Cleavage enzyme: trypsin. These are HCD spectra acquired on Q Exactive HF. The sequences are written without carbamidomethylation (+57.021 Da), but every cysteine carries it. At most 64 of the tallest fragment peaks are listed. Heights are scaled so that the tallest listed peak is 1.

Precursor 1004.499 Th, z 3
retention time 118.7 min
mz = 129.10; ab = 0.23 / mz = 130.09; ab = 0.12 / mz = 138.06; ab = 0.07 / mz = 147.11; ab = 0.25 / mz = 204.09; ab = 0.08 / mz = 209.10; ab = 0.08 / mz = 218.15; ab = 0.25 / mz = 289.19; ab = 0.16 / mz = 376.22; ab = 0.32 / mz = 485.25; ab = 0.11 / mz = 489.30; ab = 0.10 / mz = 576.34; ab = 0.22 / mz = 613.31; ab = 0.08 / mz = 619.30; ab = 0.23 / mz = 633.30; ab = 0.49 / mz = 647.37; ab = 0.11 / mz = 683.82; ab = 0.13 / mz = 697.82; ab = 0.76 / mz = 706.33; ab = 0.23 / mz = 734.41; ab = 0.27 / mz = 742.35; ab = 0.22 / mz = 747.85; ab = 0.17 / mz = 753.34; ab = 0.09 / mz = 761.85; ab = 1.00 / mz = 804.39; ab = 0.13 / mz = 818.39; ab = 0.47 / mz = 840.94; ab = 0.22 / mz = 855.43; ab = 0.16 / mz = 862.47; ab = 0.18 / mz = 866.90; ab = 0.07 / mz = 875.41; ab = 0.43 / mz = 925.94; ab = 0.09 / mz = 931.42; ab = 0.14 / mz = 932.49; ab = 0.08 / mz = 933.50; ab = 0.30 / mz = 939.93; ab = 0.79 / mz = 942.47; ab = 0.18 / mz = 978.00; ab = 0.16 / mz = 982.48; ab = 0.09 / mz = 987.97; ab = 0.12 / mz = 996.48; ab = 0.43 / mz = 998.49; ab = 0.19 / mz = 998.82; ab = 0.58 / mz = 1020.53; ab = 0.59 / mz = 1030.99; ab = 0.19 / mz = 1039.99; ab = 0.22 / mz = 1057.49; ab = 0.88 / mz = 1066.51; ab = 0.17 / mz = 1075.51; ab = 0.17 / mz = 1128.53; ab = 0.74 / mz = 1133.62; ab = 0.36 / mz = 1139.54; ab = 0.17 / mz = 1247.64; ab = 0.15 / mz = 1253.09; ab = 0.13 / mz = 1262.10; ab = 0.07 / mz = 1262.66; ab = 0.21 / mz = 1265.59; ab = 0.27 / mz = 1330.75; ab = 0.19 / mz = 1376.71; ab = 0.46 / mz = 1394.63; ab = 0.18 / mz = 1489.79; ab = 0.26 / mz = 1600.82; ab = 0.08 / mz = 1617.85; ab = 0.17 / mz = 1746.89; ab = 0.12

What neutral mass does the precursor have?
3010.475 Da; that is (m/z − 1.00728) times 3.

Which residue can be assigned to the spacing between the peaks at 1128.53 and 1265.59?
The match is histidine (H): gap 137.06, residue mass 137.06.

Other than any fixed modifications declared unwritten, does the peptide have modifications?
None to report.

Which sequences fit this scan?
RQAEQELSDAHEQLNELSAQSASLSAAK (high, 99%)

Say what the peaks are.
y1: 147.11
y2: 218.15
y3: 289.19
y4: 376.22
y5: 489.30
y6: 576.34
y7: 647.37
y8: 734.41
y9: 862.47
y10: 933.50
y11: 1020.53
y12: 1133.62
y13: 1262.66
y14: 1376.71
y15: 1489.79
y16: 1617.85
y17: 1746.89
y19++: 978.00
b4: 485.25
b5: 613.31
b6: 742.35
b7: 855.43
b8: 942.47
b9: 1057.49
b10: 1128.53
b11: 1265.59
b11++: 633.30
b12: 1394.63
b12++: 697.82
b13++: 761.85
b14++: 818.39
b15++: 875.41
b16++: 939.93
b17++: 996.48
b18++: 1039.99
b19++: 1075.51
b20++: 1139.54
b23++: 1262.10
y1-H2O: 129.10
y1-NH3: 130.09
y16-NH3: 1600.82
b13-NH3++: 753.34
b15-NH3++: 866.90
b16-NH3++: 931.42
b17-NH3++: 987.97
b18-H2O++: 1030.99
b19-H2O++: 1066.51
b23-H2O++: 1253.09
p-H2O+++: 998.49
p-NH3+++: 998.82
internal AH: 209.10

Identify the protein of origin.
Myosin heavy chain, muscle (A0A8R2LWZ0), residues 1705 to 1732 (other genes whose proteins hold it: 26).

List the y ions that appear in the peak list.
y1, y2, y3, y4, y5, y6, y7, y8, y9, y10, y11, y12, y13, y14, y15, y16, y17 and y19.

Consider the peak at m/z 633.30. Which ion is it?
The signal at m/z 633.30 is annotated b11++: the first 11 residues (RQAEQELSDAH), charge 2+.